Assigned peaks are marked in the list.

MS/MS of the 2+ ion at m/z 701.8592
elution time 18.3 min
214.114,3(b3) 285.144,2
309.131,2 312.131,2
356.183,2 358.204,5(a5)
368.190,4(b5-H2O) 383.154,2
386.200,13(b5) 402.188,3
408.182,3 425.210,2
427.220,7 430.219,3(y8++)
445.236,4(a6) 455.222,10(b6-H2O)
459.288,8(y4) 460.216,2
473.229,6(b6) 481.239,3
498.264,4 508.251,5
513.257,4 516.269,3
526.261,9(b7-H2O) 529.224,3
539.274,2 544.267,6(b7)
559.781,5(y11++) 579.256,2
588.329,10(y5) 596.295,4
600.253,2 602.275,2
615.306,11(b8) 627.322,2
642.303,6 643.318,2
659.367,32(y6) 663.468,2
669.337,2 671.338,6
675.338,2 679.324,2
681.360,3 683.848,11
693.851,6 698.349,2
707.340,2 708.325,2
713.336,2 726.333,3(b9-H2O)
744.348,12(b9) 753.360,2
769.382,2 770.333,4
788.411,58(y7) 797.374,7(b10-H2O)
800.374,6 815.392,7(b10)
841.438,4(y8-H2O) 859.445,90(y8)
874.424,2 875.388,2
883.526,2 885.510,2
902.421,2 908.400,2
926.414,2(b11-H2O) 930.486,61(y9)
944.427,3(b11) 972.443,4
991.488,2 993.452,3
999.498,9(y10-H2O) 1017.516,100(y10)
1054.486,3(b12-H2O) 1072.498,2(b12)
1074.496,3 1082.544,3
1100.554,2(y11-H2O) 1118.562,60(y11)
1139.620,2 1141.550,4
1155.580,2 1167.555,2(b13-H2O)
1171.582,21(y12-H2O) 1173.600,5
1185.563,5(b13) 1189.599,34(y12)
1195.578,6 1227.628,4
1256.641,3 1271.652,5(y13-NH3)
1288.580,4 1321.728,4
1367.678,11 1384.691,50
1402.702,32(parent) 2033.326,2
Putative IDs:
1. GGVATSAAEAEQIAK [almost certain]
Theoretical neutral mass: 1401.7100 Da
Intensity explained: 72%
Species: Periconia digitata

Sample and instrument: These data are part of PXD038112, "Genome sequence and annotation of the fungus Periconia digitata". The material is from Periconia digitata. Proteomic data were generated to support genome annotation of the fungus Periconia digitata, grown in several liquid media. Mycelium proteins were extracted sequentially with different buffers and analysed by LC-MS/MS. Sample conditions: strain: Y3 (CNCM I-4278); material: mycelium. Proteolytic enzyme: trypsin. Acquired on timsTOF Pro.